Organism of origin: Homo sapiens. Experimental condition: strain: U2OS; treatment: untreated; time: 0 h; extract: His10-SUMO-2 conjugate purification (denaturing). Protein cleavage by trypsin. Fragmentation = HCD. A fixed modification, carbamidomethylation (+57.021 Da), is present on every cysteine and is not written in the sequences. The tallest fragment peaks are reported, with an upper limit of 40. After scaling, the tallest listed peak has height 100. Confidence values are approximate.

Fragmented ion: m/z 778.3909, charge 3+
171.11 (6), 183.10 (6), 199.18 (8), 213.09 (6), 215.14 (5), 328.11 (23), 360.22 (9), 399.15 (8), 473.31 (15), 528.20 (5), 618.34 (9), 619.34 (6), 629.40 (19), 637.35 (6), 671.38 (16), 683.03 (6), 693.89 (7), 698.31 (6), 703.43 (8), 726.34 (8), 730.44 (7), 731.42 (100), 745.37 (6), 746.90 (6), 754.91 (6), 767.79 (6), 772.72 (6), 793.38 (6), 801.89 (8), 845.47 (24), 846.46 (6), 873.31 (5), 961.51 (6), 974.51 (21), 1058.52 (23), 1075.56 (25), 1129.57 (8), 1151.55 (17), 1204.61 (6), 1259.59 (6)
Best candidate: [+43.0058]-RVTFALPDDAETEDTGVLNVK [99%]
Modifications: carbamylation on the N-terminus; Formula: C100H161N27O37; Error: -1.6 ppm; Cleavages seen: 11 of 20; Source protein: U3 small nucleolar ribonucleoprotein protein MPP10 (MPHOSPH10, O00566); Protein positions: 330-350; Taxon: Homo sapiens
Ion assignments: internal PD (213.09); internal PDD (328.11); y3 (360.22); internal PDDA (399.15); y4 (473.31); internal PDDAE (528.20); b5 (618.34); y6 (629.40); y7 (730.44); b6 (731.42); parent-NH3³⁺ (772.72); y15-NH3²⁺ (793.38); y15²⁺ (801.89); y8 (845.47); y9 (974.51); b9 (1058.52); y10 (1075.56); b10 (1129.57); y11 (1204.61)